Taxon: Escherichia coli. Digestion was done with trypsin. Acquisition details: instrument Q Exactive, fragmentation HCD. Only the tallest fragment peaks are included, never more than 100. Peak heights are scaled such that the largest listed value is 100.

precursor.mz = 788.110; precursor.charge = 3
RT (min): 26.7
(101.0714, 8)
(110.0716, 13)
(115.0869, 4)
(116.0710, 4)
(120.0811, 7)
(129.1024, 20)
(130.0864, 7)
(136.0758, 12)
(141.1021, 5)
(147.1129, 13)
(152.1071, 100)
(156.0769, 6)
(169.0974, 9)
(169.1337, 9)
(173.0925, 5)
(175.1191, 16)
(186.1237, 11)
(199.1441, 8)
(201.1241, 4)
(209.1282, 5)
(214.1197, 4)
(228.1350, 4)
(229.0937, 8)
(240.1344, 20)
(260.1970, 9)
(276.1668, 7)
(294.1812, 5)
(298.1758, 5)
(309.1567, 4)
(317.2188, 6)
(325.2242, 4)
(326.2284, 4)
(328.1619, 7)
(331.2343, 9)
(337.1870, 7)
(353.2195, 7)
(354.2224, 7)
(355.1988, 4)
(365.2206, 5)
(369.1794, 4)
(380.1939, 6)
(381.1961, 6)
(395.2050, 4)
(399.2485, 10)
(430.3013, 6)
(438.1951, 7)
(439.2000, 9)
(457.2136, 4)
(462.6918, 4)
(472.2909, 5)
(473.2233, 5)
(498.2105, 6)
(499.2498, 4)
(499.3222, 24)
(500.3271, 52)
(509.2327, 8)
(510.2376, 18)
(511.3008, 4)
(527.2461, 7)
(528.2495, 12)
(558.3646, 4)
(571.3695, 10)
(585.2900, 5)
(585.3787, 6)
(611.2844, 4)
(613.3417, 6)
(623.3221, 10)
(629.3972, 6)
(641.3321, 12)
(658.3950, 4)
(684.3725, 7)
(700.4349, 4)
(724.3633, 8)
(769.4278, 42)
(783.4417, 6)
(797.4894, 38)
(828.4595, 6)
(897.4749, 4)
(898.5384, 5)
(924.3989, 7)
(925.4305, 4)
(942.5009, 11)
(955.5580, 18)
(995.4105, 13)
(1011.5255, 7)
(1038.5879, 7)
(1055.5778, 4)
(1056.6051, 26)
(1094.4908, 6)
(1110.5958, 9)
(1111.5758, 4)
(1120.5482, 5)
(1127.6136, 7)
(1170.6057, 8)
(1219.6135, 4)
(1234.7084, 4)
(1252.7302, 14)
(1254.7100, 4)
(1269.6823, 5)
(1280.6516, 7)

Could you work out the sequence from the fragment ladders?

The precursor m/z of 788.110 at charge 3+ translates to a neutral mass of 2361.308 Da.

From the C-terminus, the y series, with water plus one proton (19.018) as its origin:
y1 147.1129: +128.0951 = K
y2 260.1970: +113.0841 = L/I
y3 317.2188: +57.0218 = G
y4 430.3013: +113.0825 = L/I
y5 558.3646: +128.0633 = Q
y6 629.3972: +71.0326 = A
y7 700.4349: +71.0377 = A
y8 797.4894: +97.0545 = P
y9 898.5384: +101.0490 = T
y10 955.5580: +57.0196 = G
y11 1056.6051: +101.0471 = T
y? 1252.7302: +196.1251 = a mass that would fit P + V
Final y -> MH+: 1109.59 = a stretch that the mass alone does not identify

b ladder (N-terminus first), start = proton (1.007):
b2 186.1237: +185.1164 = a mass that would fit G + K
b? 684.3725: +498.2488 = a stretch that the mass alone does not identify
b? 783.4417: +99.0692 = V
b? 897.4749: +114.0332 = N
b? 1011.5255: +114.0506 = N
b? 1110.5958: +99.0703 = V

Sequence with mass gaps: {185.1164}{498.2488}VNNV{196.1251}TGTPAAQLGLK. Leu and Ile weigh the same, so both are written L.

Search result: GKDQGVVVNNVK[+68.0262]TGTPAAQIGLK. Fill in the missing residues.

GK weighs 185.116, for the gap of 185.1164.
DQGVV weighs 498.244, for the gap of 498.2488.
K[+68.0262] weighs 196.121, for the gap of 196.1251.
Whole peptide: calculated 2361.302 Da, measured 2361.308.

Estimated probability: 99%
Interpreted peaks: 101.07: immonium Q, 129.10: y1-18, 130.09: y1-17, 147.11: y1, 169.10: b2-17, 186.12: b2, 240.13: int. PAA, 260.20: y2, 317.22: y3, 328.16: int. VNN, 337.19: int. K[+68.0262]TG-18, 355.20: int. K[+68.0262]TG, 399.25: y8^2, 430.30: y4, 558.36: y5, 629.40: y6, 684.37: b7, 700.43: y7, 783.44: b8, 797.49: y8, 897.47: b9, 898.54: y9, 955.56: y10, 1011.53: b10, 1038.59: y11-18, 1056.61: y11, 1110.60: b11, 1234.71: y12-18, 1252.73: y12